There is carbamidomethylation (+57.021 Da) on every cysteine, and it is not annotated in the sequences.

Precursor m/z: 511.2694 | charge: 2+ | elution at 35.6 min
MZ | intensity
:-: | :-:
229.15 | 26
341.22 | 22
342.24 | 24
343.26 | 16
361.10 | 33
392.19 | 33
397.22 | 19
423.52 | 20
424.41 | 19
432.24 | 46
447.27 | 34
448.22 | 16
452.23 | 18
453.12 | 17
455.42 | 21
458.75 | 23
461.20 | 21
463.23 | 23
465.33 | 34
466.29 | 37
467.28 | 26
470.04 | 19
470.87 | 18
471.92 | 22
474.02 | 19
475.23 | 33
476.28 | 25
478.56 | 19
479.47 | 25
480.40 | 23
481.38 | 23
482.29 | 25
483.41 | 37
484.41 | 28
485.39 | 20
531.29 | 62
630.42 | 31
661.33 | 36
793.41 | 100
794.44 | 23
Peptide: VEYVVAGER [confident]
Modifications: none; Mass error: +0.2 ppm; Explained intensity: 39%; Bonds covered: 5 of 8; Protein: Uncharacterized protein (TCDM_07719, V5ATY5); Residues: 129-137; Protein's organism: Trypanosoma cruzi
Identified fragments: 229.15 -> b(2)+, 361.10 -> y(3)+, 392.19 -> b(3)+, 397.22 -> y(7)++, 432.24 -> y(4)+, 463.23 -> a(4)+, 531.29 -> y(5)+, 630.42 -> y(6)+, 661.33 -> b(6)+, 793.41 -> y(7)+, 794.44 -> y(7)+ isotope

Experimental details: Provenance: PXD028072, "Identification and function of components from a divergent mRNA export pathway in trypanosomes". Species: Trypanosoma cruzi Dm28c. Sample details: strain: Dm28c; genotype: wild type. Proteins were cut into peptides with trypsin. Spectra from LTQ Orbitrap XL ETD. Fragments were measured at unit resolution, so match them within 0.5 m/z.